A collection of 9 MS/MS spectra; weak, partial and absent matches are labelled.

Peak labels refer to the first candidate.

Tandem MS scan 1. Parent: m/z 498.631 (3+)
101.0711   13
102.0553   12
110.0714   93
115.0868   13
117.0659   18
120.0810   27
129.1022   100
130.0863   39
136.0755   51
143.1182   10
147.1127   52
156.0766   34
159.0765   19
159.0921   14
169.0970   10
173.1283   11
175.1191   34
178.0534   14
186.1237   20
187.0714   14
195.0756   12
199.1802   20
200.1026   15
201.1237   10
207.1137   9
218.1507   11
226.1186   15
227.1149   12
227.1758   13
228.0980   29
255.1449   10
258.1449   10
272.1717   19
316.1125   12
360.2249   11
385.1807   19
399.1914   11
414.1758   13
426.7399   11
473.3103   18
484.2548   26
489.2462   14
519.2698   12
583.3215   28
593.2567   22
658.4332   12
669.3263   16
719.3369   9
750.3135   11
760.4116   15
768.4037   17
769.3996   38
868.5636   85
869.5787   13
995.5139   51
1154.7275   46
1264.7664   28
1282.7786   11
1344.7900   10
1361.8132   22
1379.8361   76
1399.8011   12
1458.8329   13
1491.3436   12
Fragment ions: 129.1022: y1-H2O | 868.5636: y8 | 1379.8361: y13 | 147.1127: y1 | 1154.7275: y11 | 130.0863: y1-NH3 | 1264.7664: y12-H2O | 1361.8132: y13-H2O | 473.3103: y5 | 101.0711: immonium Q | 195.0756: b2-NH3 | 658.4332: y6 | 218.1507: y2 | 360.2249: y4 | 1282.7786: y12 | 201.1237: y2-NH3
Proposed peptide: NPQTGKPIK(cam)IAAAK - 0.90
Observed mass: 1492.871 Da

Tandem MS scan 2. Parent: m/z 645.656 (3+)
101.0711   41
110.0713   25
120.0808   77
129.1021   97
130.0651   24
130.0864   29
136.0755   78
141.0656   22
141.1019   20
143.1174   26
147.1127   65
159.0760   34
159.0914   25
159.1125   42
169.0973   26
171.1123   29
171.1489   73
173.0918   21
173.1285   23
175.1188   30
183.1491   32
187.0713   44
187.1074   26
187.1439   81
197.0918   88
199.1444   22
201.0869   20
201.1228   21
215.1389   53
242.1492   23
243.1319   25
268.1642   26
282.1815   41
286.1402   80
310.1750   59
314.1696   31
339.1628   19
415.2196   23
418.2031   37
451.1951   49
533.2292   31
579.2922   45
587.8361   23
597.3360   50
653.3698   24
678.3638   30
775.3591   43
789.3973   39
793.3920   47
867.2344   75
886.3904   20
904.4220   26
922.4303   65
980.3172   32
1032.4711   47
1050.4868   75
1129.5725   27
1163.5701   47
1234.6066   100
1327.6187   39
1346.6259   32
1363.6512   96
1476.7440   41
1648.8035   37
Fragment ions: 1234.6066: y11 | 129.1021: y1-H2O | 1363.6512: y12 | 286.1402: b3 | 1050.4868: y9 | 147.1127: y1 | 922.4303: y8 | 451.1951: y4 | 1032.4711: y9-H2O | 1163.5701: y10 | 793.3920: y7 | 579.2922: y5 | 187.0713: b2 | 101.0711: immonium Q | 1476.7440: y13 | 789.3973: y14^2 | 1648.8035: y15 | 159.0760: a2 | 1346.6259: y12-NH3 | 314.1696: internal IEA | 678.3638: y6 | 130.0864: y1-NH3 | 904.4220: y8-H2O | 415.2196: internal ATIE | 339.1628: b4-H2O
Proposed peptide: ADVATIEALQEDVKGSC(cam)K with an M+1 precursor - 0.99
Observed mass: 1933.946 Da (M+1 peak)

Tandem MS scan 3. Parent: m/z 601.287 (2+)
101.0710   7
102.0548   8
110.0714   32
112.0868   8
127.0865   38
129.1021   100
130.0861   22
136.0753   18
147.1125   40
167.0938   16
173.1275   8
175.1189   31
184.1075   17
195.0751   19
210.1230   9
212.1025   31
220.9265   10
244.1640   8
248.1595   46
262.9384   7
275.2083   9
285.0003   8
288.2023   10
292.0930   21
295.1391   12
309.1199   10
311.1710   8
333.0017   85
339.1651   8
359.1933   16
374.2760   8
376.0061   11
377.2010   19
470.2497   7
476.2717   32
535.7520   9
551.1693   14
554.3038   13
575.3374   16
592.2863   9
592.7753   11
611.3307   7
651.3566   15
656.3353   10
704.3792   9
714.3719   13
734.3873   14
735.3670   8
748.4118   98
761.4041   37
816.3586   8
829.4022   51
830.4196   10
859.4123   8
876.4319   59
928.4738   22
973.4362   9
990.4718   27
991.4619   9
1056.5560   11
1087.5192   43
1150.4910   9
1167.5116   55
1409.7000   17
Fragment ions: 129.1021: y1-H2O | 876.4319: y8 | 248.1595: y2 | 1087.5192: y10 | 147.1125: y1 | 761.4041: y7 | 476.2717: y4 | 212.1025: b2 | 990.4718: y9 | 130.0861: y1-NH3 | 377.2010: y3 | 195.0751: b2-NH3 | 184.1075: a2 | 575.3374: y5 | 359.1933: y3-H2O | 592.7753: parent-NH3^2 | 309.1199: b3-NH3 | 973.4362: y9-NH3 | 592.2863: parent-H2O^2 | 704.3792: y6 | 535.7520: y10-NH3^2 | 102.0548: immonium E | 859.4123: y8-NH3
Proposed peptide: NPNN(deam)GEVVETK - 0.99
Observed mass: 1200.559 Da

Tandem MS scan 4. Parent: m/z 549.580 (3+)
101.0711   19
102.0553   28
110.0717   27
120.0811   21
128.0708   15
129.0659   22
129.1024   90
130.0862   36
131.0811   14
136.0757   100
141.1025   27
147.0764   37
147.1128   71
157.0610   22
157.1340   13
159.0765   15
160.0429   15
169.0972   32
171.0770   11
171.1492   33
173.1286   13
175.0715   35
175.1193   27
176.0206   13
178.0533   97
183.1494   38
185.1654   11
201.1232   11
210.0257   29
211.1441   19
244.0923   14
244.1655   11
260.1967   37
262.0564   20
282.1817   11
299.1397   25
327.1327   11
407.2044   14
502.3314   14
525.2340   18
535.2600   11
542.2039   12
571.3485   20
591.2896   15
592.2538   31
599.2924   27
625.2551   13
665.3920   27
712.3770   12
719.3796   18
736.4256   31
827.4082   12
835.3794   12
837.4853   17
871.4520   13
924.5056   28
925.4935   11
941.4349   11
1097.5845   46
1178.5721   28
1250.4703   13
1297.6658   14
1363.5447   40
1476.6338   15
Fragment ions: 129.1024: y1-H2O | 147.1128: y1 | 260.1967: y2 | 130.0862: y1-NH3 | 102.0553: immonium E | 110.0717: immonium H | 101.0711: immonium Q | 719.3796: y6 | 159.0765: a2 | 542.2039: b5
Proposed peptide: DAHAM(ox)EQQAEQMLK with an M+1 precursor - 0.65
Observed mass: 1645.718 Da (M+1 peak)

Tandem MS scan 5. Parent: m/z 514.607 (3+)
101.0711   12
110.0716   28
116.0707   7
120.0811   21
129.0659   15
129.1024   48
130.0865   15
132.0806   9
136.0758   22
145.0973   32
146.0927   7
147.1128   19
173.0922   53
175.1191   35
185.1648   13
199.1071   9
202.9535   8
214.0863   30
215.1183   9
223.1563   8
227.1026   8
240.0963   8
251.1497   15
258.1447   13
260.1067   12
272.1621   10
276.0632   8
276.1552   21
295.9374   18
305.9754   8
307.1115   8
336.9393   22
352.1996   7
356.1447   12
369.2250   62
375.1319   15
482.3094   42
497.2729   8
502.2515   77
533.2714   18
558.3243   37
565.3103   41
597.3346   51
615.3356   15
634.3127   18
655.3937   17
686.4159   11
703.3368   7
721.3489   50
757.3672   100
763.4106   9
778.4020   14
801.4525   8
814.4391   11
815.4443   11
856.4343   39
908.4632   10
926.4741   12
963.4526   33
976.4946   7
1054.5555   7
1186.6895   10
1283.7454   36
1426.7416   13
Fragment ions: 502.2515: y4 | 129.1024: y1-H2O | 565.3103: b5 | 110.0716: immonium H | 136.0758: immonium Y | 276.1552: y2 | 147.1128: y1 | 251.1497: b2 | 615.3356: y5 | 130.0865: y1-NH3 | 778.4020: y6 | 258.1447: y2-H2O | 926.4741: b8 | 356.1447: internal PEE | 908.4632: b8-H2O | 763.4106: b7 | 223.1563: a2 | 976.4946: y8
Proposed peptide: HLKADPTYIPEEK with an M+1 precursor - 0.99
Observed mass: 1540.799 Da (M+1 peak)

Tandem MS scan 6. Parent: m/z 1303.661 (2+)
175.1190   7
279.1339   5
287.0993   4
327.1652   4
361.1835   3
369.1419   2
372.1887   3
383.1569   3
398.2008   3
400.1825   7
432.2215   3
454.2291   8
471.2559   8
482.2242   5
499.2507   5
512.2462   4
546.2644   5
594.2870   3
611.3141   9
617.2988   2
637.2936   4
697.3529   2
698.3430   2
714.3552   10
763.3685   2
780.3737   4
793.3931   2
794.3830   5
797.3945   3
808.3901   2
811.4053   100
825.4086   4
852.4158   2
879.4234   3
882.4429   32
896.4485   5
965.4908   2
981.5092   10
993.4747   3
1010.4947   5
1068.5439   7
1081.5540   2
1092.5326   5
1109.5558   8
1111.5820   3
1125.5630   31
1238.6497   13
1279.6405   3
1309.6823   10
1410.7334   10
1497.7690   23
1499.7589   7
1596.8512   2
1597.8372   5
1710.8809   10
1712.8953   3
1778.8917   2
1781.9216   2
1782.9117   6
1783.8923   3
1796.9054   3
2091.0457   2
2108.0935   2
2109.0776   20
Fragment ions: 811.4053: y8 | 882.4429: y9 | 1125.5630: y12 | 1497.7690: y16 | 1238.6497: y13 | 1710.8809: y18 | 981.5092: y10 | 1309.6823: y14 | 714.3552: y7 | 1410.7334: y15 | 611.3141: y13-NH3^2 | 471.2559: a5 | 1109.5558: b11 | 400.1825: internal N(deam)GNL | 1068.5439: y11 | 175.1190: y1 | 794.3830: y8-NH3 | 1010.4947: b10 | 1092.5326: b11-NH3 | 482.2242: b5-NH3 | 546.2644: y5 | 896.4485: b9 | 499.2507: b5 | 825.4086: b8 | 287.0993: internal N(deam)GN | 512.2462: internal PTQAN | 327.1652: internal PTQ | 432.2215: y4 | 361.1835: y3 | 1279.6405: b13-H2O | 398.2008: internal PTQA | 372.1887: internal ANVS | 993.4747: b10-NH3 | 879.4234: b9-NH3 | 808.3901: b8-NH3 | 1596.8512: y17 | 2091.0457: y22-NH3 | 1781.9216: y19 | 2108.0935: y22 | 697.3529: b7 | 793.3931: y8-H2O | 617.2988: y6 | 1778.8917: b19-NH3 | 369.1419: b4-NH3
Proposed peptide: VN(deam)GNLPTQANVSTALGSVAPPANAADR - 0.90
Observed mass: 2605.307 Da

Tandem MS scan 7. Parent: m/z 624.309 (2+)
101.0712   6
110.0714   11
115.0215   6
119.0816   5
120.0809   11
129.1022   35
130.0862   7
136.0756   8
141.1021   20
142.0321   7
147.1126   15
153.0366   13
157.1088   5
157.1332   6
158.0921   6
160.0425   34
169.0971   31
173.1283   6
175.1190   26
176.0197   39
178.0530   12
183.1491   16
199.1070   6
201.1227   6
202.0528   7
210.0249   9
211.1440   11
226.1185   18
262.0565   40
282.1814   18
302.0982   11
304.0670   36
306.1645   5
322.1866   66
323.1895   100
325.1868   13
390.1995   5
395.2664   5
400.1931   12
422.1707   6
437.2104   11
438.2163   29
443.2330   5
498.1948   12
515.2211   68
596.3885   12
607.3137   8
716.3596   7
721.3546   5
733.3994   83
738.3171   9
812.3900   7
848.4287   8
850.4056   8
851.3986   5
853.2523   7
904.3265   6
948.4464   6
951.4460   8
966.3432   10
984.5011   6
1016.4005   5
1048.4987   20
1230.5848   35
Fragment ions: 733.3994: y6 | 515.2211: b4 | 175.1190: y1 | 400.1931: b3 | 498.1948: b4-NH3 | 120.0809: immonium F | 848.4287: y7 | 812.3900: b7 | 158.0921: y1-NH3 | 101.0712: immonium Q | 157.1088: y1-H2O
Proposed peptide: RQDDPSLFNR - 0.65
Observed mass: 1246.603 Da

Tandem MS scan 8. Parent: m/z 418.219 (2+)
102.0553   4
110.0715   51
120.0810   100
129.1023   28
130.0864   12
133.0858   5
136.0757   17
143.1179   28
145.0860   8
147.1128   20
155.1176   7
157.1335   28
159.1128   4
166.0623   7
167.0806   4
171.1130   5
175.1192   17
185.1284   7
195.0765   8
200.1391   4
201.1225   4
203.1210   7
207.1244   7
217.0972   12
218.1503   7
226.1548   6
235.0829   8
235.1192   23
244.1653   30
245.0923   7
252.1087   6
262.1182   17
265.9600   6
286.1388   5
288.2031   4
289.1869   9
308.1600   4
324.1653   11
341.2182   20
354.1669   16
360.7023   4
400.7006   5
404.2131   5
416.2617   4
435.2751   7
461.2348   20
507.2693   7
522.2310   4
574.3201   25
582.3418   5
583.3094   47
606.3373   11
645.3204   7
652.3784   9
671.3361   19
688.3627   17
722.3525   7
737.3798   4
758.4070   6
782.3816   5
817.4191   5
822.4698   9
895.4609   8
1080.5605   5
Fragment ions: 120.0810: immonium F | 129.1023: y1-H2O | 574.3201: y6 | 147.1128: y1 | 461.2348: y5 | 671.3361: y7-NH3 | 688.3627: y7 | 262.1182: b2 | 130.0864: y1-NH3 | 289.1869: y3 | 218.1503: y2 | 245.0923: b2-NH3 | 286.1388: internal LGD | 404.2131: y4 | 201.1225: y2-NH3 | 200.1391: y2-H2O
Proposed peptide: FNLGDAAK - 0.99
Observed mass: 834.423 Da
Termini: one end was not made by the enzyme

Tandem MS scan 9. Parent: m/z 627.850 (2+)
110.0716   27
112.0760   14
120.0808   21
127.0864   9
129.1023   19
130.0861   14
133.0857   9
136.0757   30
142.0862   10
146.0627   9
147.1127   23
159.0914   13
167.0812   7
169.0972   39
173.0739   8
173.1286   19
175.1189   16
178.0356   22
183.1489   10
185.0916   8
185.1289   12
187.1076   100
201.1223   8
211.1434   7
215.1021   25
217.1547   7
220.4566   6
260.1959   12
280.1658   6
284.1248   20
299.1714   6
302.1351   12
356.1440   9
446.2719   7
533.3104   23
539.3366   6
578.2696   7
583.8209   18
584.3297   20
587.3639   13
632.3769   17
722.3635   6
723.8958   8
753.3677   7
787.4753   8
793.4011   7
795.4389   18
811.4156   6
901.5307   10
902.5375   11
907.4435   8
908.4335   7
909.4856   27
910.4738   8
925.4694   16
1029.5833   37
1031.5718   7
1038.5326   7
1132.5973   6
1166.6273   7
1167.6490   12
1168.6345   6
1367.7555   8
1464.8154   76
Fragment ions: 925.4694: b9 | 185.1289: b2 | 907.4435: b9-H2O | 908.4335: b9-NH3 | 217.1547: y2 | 793.4011: b8-H2O | 1038.5326: b10 | 722.3635: b7-H2O | 811.4156: b8
Proposed peptide: LATPEEVANLVV - 0.70
Observed mass: 1253.685 Da

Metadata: Digestion was done with trypsin. Fragment m/z values are singly charged equivalents where a charge could be assigned, and as recorded otherwise.